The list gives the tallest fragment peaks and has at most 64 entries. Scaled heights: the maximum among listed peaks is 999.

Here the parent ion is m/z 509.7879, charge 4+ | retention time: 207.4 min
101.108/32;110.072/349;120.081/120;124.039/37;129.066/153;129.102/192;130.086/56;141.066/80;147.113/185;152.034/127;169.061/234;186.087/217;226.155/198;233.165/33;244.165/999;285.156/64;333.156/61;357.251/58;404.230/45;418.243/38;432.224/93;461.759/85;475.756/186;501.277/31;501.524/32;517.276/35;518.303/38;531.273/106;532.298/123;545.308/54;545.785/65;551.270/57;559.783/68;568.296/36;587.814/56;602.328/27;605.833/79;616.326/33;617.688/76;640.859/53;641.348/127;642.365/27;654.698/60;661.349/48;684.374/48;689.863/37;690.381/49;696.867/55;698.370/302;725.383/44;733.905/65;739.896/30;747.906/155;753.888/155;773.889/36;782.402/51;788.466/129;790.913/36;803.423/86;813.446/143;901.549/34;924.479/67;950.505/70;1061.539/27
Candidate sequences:
1. GQDSIRLLDHLFANVIPK [0.99]
Modified residues: none | Formula: C92H150N26O26 | Monoisotopic mass: 2035.1215 Da | Precursor mass error: +0.5 ppm | From protein: Dimethylglycine dehydrogenase, mitochondrial (DMGDH, Q9UI17)
Annotated peaks: y1 at 147.113; y2 at 244.165; y3 at 357.251; y7 at 788.466; y8 at 901.549; y16(3+) at 617.688; b2 at 186.087; b10(2+) at 568.296; b12(2+) at 698.370; b14(2+) at 790.913; y1-18 at 129.102; y1-17 at 130.086; y2-18 at 226.155; b2-17 at 169.061; b10-17(2+) at 559.783; b11-17(2+) at 616.326; b12-17(2+) at 689.863; b13-17(2+) at 725.383; b14-17(2+) at 782.402; int(ANV) at 285.156; int(FAN) at 333.156; int(FANV) at 432.224; immonium K at 101.108; immonium H at 110.072; immonium F at 120.081

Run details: The analysed material came from Homo sapiens. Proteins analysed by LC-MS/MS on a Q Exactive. Recorded for this sample: method: Q Exactive, LC-MS/MS. Protease for the digest: trypsin. Tandem mass spectra were obtained by HCD.